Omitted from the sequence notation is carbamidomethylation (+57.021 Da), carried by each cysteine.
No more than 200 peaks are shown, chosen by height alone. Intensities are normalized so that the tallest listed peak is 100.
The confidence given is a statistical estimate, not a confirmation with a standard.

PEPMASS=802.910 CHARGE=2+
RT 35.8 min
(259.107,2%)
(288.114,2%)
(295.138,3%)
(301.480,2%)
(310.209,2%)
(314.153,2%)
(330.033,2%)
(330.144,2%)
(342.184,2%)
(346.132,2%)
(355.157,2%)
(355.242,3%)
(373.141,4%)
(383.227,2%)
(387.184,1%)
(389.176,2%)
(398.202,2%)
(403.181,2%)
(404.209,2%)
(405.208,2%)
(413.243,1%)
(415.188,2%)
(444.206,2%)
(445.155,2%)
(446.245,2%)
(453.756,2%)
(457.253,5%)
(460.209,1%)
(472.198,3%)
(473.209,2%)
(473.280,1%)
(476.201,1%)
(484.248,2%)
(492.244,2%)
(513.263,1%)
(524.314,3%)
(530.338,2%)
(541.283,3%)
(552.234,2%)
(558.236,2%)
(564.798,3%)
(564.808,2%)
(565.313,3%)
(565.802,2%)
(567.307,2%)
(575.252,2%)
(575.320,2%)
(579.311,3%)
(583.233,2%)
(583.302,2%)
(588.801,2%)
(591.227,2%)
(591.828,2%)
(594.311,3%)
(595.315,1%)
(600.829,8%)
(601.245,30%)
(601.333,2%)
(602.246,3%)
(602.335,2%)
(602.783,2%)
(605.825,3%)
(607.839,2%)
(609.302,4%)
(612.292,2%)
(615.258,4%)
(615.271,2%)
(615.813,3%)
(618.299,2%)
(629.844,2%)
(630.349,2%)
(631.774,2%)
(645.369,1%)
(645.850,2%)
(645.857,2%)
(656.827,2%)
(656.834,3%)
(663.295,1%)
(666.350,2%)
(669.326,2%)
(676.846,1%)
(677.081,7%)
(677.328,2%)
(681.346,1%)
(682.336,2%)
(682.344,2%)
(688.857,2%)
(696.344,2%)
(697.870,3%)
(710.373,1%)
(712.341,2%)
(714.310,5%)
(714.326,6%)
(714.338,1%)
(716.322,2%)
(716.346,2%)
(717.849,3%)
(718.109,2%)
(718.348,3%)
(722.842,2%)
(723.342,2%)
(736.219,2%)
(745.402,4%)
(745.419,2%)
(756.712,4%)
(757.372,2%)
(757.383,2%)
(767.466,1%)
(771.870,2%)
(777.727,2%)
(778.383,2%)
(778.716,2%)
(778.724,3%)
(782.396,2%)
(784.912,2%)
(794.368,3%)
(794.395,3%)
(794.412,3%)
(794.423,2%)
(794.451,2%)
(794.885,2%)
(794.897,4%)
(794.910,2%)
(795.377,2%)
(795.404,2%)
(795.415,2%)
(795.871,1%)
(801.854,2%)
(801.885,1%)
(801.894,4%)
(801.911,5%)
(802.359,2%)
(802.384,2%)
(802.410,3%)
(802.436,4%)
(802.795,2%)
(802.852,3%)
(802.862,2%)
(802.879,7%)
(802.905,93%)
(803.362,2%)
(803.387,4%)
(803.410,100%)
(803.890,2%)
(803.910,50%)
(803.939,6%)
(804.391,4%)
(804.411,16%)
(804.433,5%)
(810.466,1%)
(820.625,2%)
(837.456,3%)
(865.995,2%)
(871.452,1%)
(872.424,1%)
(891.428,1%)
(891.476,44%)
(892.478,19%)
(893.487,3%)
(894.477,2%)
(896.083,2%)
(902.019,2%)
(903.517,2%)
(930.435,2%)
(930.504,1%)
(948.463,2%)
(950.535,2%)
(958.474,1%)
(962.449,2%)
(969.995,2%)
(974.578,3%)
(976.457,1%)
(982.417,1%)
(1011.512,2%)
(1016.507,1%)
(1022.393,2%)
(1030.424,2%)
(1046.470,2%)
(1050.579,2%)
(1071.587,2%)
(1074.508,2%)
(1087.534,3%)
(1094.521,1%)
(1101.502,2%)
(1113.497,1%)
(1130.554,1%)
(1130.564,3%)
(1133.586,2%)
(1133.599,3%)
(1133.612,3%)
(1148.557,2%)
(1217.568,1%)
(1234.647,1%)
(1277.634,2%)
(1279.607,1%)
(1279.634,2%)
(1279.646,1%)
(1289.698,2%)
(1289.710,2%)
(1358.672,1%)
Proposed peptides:
1. DAEGVEIPLSHPNAR | 99%
Mods: none
Calculated monoisotopic mass: 1603.7954 Da
Source protein: Phosphoenolpyruvate carboxykinase [GTP] (pckG, A0ABY6HWC6)
Protein positions: 383-397
Species: Candidatus Lokiarchaeum
Measured neutral mass: 1603.805 Da
Order not shown by the fragments: A2-E3, P12-R15
What each peak is: y4 = 457.253; y5 = 594.311; y6 = 681.346; y7 = 794.423; y8 = 891.476; y8(2+) = 446.245; y10 = 1133.612; y10(2+) = 567.307; y12 = 1289.698; y14(2+) = 745.402; b4 = 373.141; b5 = 472.198; b6 = 601.245; b7 = 714.326; b10 = 1011.512; b11 = 1148.557; y11-18(2+) = 607.839; b6-18 = 583.233; b11-18 = 1130.564; a3 = 288.114; a5 = 444.206; prec-17(2+) = 794.395; prec(2+) = 802.905; y5+i = 595.315; b6+i = 602.246; prec(2+)+i = 803.410; prec(2+)+2i = 803.910; prec(2+)+3i = 804.411; y8+i = 892.478; y8+2i = 893.487

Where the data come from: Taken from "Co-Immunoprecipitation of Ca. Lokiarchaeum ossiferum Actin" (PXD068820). Sample species: Candidatus Lokiarchaeum ossiferum. The sample: material: formaldehyde-crosslinked cell lysate; treatment: anti-Lokiactin antibody pull-down; extract: immunoprecipitation, on-bead digest. The protease used was trypsin. Instrument used: timsTOF HT.